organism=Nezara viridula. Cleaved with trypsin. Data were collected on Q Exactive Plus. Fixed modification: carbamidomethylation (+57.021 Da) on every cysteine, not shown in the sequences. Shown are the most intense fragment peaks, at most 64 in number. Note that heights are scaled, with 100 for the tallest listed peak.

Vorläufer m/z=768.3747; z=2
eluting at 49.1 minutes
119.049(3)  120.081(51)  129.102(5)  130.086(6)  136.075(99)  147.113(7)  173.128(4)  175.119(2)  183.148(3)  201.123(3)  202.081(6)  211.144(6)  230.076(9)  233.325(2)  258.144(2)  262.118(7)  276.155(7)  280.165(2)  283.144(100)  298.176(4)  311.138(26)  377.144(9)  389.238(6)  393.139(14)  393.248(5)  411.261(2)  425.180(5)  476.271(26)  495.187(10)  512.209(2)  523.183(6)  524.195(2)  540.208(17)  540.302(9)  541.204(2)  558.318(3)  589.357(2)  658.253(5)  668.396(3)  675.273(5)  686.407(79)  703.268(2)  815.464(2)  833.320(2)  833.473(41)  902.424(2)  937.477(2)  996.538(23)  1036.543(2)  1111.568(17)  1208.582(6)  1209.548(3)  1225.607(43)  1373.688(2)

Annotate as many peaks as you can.
147.113 → y1
276.155 → y2
389.238 → y3
476.271 → y4
589.357 → y5
686.407 → y6
833.473 → y7
996.538 → y8
1111.568 → y9
1225.607 → y10
311.138 → b2
425.180 → b3
540.208 → b4
703.268 → b5
129.102 → y1-H2O
130.086 → y1-NH3
258.144 → y2-H2O
668.396 → y6-H2O
815.464 → y7-H2O
1208.582 → y10-NH3
523.183 → b4-NH3
833.320 → b6-NH3
283.144 → a2
675.273 → a5
173.128 → int. IS-CO
183.148 → int. PI-CO
201.123 → int. IS
202.081 → int. ND-CO
211.144 → int. PI
230.076 → int. ND
262.118 → int. FN
280.165 → int. PIS-H2O
298.176 → int. PIS
377.144 → int. FND
393.139 → int. NDY
411.261 → int. PISL
540.302 → int. PISLE
120.081 → Imm-F
136.075 → Imm-Y

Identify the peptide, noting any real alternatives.
* YFNDYFPISLEK 0.99